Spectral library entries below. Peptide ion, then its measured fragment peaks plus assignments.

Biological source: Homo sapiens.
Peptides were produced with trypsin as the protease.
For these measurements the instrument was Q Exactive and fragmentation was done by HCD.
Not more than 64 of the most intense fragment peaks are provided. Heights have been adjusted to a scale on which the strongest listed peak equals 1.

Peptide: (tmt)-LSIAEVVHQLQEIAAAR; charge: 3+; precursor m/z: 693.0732
101.071/0.10 = imm. Q, 102.056/0.11 = imm. E, 110.072/1.00 = imm. H
120.081/0.31, 136.076/0.07, 155.093/0.07
158.093/0.06 = y1-NH3, 173.129/0.06, 175.119/0.18 = y1
230.171/0.38 = intact tag, 242.150/0.07 = int QL, 248.182/0.12
266.125/0.11 = int HQ, 286.103/0.08, 343.255/0.12 = b1
371.195/0.06 = y7-NH3(2+), 376.276/0.53, 388.231/0.09 = y4
430.287/0.10 = b2, 433.298/0.07, 443.751/0.05
452.755/0.06, 473.334/0.08, 489.361/0.38
501.320/0.09 = y5, 539.828/0.07 = b8(2+), 543.372/0.15 = b3
548.341/0.09, 551.296/0.07, 560.367/0.10
568.813/0.07 = y10(2+), 602.446/0.20, 603.338/0.09
603.856/0.13 = b9(2+), 614.408/0.20 = b4, 630.359/0.13 = y6
672.359/0.09, 690.371/0.20, 715.460/0.08 = a5
731.396/0.09, 733.497/0.16, 741.389/0.06 = y7-NH3
743.452/0.77 = b5, 755.472/0.14, 758.418/0.29 = y7
775.462/0.05, 803.453/0.23, 814.529/0.05 = a6
842.520/0.52 = b6, 844.491/0.15, 845.481/0.11
861.547/0.06, 871.502/0.44 = y8, 904.509/0.05
915.519/0.06, 941.588/0.39 = b7, 981.547/0.06 = y9-H2O
982.535/0.10 = y9-NH3, 999.562/0.37 = y9, 1019.528/0.15
1088.553/0.19, 1106.565/0.14, 1136.622/0.21 = y10
1235.684/0.05 = y11
Probability correct: 99%

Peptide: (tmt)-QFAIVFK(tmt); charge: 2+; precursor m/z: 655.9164
101.071/0.05 = imm. Q, 104.053/0.04, 110.072/0.21
112.087/0.03, 120.081/0.20 = imm. F, 136.076/0.06
158.092/0.04, 159.092/0.03, 173.150/0.05
175.119/0.15, 175.157/0.04, 176.160/0.05
186.153/0.04, 188.160/0.09, 229.168/0.04
230.171/1.00 = intact tag, 248.181/0.41, 259.145/0.10
287.139/0.09, 301.208/0.04, 301.245/0.04
315.259/0.08, 329.238/0.05, 330.235/0.07 = a1
343.254/0.12, 344.215/0.06, 358.229/0.14 = b1
376.276/0.32 = y1, 384.194/0.04, 386.259/0.05
430.290/0.03, 456.338/0.05, 457.298/0.05
473.329/0.26, 477.306/0.03 = y6(2+), 489.360/0.07
505.301/0.08 = b2, 512.851/0.05, 523.346/0.11 = y2
526.313/0.04, 540.311/0.03, 569.422/0.04
576.334/0.13 = b3, 586.416/0.04, 622.412/0.09 = y3
648.398/0.03, 689.416/0.10 = b4, 707.431/0.03
728.457/0.05, 735.502/0.04 = y4, 788.488/0.06 = b5
789.503/0.03 = y5-NH3, 806.537/0.04 = y5, 810.506/0.03
838.505/0.06, 859.496/0.03, 927.644/0.08
953.596/0.06 = y6, 970.670/0.03, 1081.663/0.04
1151.601/0.06, 1152.676/0.11, 1153.691/0.17
1154.695/0.18
Probability correct: 99%

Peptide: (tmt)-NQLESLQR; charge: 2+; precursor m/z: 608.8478
101.072/0.12 = imm. Q, 102.055/0.07 = imm. E, 110.072/0.15
120.081/0.07, 139.607/0.06, 167.422/0.07
175.120/0.53 = y1, 175.156/0.07, 176.159/0.08
180.007/0.06, 185.442/0.06, 230.171/1.00 = intact tag
237.124/0.12, 251.813/0.06, 286.150/0.12 = y2-NH3
344.214/0.15 = b1, 345.200/0.07, 376.276/0.35
390.869/0.07, 433.302/0.06, 472.273/0.26 = b2
491.302/0.07, 503.295/0.12 = y4, 530.275/0.08
530.352/0.09, 575.834/0.85, 576.335/1.00
585.354/0.09 = b3, 593.308/0.09, 594.324/0.08
600.835/0.09, 621.311/0.26, 714.402/0.14 = b4
715.406/0.22, 783.424/0.08 = b5-H2O, 801.428/0.41 = b5
914.509/0.11 = b6, 987.519/0.14, 992.505/0.08
993.509/0.31, 994.535/0.21, 995.524/0.26
1041.518/0.11, 1042.534/0.08, 1043.552/0.07
1057.540/0.08, 1058.550/0.28, 1059.562/0.71
Probability correct: 99%

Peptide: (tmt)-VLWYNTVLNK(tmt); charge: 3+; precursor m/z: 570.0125
101.071/0.07, 110.072/0.40, 120.081/0.30
136.076/0.46 = imm. Y, 159.092/0.34 = imm. W, 173.129/0.05
175.119/0.11, 175.157/0.05, 176.160/0.06
185.166/0.05, 188.160/0.06, 198.088/0.13 = int NT-H2O
216.098/0.06 = int NT, 230.171/1.00 = intact tag, 248.181/0.53
278.114/0.05 = int YN, 297.682/0.12, 301.244/0.09 = a1
315.260/0.12, 329.239/0.23 = b1, 333.201/0.15
343.255/0.16, 376.276/0.75 = y1, 377.237/0.05
389.743/0.06, 394.257/0.05, 442.323/0.52 = b2
447.315/0.08, 457.290/0.06, 463.308/0.14
473.292/0.06 = y2-NH3, 489.366/0.09, 490.317/0.53 = y2
505.296/0.07, 548.324/0.10, 560.406/0.06
561.358/0.07, 563.346/0.06, 564.357/0.17
574.841/0.11, 575.342/0.15, 580.370/0.06
600.408/0.10 = a3, 601.402/0.07, 603.403/0.64 = y3
604.388/0.17, 628.403/0.57 = b3, 630.385/0.09
648.394/0.16, 659.450/0.05, 677.443/0.10
695.391/0.09, 702.474/0.09 = y4, 710.408/0.08
732.425/0.10, 747.463/0.06, 763.475/0.08 = a4
791.466/0.30 = b4, 797.526/0.17, 816.487/0.06
905.510/0.20 = b5, 917.538/0.08, 988.545/0.12 = b6-H2O
1006.555/0.06 = b6
Probability correct: 99%